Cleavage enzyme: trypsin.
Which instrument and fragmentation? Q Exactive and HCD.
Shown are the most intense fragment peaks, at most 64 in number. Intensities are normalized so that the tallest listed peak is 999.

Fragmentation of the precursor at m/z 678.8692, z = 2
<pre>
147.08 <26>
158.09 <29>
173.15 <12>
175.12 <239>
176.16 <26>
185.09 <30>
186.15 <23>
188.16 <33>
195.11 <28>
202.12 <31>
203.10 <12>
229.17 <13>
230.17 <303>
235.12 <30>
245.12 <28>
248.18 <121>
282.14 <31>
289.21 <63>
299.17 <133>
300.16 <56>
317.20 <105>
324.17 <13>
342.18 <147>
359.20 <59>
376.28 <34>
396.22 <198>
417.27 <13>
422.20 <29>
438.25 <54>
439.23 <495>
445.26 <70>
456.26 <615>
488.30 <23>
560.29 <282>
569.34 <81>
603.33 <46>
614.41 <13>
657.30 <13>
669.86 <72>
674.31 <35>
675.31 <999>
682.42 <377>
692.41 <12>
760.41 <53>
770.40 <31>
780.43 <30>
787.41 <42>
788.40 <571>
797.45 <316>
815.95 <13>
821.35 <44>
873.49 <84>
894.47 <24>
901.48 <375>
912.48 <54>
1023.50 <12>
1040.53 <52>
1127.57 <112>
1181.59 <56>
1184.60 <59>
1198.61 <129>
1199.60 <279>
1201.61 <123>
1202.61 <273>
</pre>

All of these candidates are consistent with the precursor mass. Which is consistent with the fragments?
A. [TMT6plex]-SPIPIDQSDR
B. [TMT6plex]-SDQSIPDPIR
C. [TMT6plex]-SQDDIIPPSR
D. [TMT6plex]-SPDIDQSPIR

Chosen: C ([TMT6plex]-SQDDIIPPSR). The number of matched b and y ions is 3 for A, 7 for B, 14 for C and 3 for D.

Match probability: 0.99
Fragment assignments:
  675.31 b4
  456.26 y4
  788.40 b5
  439.23 y4-NH3
  682.42 y6
  901.48 b6
  797.45 y7
  230.17 intact tag
  560.29 b3
  175.12 y1
  342.18 y3-NH3
  317.20 b1
  873.49 a6
  569.34 y5
  669.86 prec-H2O^2
  445.26 b2
  289.21 a1
  359.20 y3
  912.48 y8
  438.25 y4-H2O
  760.41 a5
  1040.53 y9
  282.14 int PPS
  780.43 y7-NH3
  185.09 int PS
  158.09 y1-NH3
  195.11 int PP
  245.12 y2-NH3
  894.47 y8-H2O
  417.27 a2
  657.30 b4-H2O
  1023.50 y9-NH3